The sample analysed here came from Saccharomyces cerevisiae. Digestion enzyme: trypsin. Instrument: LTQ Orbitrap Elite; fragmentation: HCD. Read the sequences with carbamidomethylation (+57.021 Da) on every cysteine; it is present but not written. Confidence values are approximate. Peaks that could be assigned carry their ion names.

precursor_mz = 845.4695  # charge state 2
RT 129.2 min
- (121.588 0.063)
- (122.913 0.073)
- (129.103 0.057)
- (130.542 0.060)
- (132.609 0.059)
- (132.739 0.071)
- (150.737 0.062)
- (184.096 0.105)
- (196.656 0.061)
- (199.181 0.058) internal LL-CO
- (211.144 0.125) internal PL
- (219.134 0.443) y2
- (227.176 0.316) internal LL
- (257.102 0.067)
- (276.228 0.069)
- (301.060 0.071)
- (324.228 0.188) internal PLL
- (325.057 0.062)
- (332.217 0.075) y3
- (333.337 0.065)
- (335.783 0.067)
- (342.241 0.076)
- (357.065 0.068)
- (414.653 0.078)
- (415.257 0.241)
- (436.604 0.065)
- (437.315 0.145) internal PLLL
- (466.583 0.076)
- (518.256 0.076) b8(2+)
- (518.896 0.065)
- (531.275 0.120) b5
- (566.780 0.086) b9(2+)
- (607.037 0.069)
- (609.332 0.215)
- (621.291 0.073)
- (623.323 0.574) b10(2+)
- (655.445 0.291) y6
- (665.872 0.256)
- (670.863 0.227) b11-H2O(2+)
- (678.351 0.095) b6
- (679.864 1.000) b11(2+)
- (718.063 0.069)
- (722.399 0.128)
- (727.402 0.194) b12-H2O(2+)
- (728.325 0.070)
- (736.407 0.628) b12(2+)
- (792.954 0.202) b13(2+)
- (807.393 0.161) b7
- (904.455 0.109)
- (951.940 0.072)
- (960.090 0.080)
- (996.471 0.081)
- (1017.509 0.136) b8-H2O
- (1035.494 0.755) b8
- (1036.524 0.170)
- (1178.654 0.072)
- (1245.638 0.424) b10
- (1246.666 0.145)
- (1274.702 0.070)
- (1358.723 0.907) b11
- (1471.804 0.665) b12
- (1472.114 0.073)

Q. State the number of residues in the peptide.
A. 14 residues long.

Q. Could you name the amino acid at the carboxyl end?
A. Serine [S].

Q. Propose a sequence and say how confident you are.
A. SSKVEFEK(+100.02)PLLLLS
Conf.: fairly confident

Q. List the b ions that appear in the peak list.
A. b5, b6, b7, b8, b9, b10, b11, b12 and b13.